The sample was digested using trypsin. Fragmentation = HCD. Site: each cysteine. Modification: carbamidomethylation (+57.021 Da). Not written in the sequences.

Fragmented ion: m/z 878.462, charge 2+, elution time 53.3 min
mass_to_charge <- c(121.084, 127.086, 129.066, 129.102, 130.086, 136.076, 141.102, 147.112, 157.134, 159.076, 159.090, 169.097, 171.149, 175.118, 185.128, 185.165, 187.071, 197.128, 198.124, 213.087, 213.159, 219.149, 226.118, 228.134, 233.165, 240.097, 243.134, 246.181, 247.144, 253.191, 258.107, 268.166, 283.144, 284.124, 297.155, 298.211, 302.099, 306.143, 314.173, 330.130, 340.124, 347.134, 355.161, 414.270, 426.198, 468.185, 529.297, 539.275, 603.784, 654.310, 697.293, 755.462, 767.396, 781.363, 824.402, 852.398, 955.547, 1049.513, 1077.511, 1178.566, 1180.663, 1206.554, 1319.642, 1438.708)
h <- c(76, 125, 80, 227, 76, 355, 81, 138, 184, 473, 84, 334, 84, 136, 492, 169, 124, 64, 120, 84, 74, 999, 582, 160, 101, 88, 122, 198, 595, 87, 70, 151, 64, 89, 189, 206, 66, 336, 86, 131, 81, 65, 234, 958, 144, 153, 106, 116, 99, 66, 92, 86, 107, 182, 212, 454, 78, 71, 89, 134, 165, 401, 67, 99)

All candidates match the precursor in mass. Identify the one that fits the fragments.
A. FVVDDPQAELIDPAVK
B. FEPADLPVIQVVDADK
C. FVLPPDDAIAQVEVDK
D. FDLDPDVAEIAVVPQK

A, sequence FVVDDPQAELIDPAVK. Tally of matched b and y ions: 8 for A, 1 for B, 2 for C and 1 for D.

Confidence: very strong
Explained peaks:
129.102: y1-H2O
130.086: y1-NH3
147.112: y1
219.149: a2
246.181: y2
247.144: b2
268.166: int(PAV)
284.124: int(DPA)
297.155: int(PQA)
314.173: int(VVD)
330.130: int(VDD)
414.270: y4
426.198: int(PQAE)
529.297: y5
755.462: y7
955.547: y9
1180.663: y11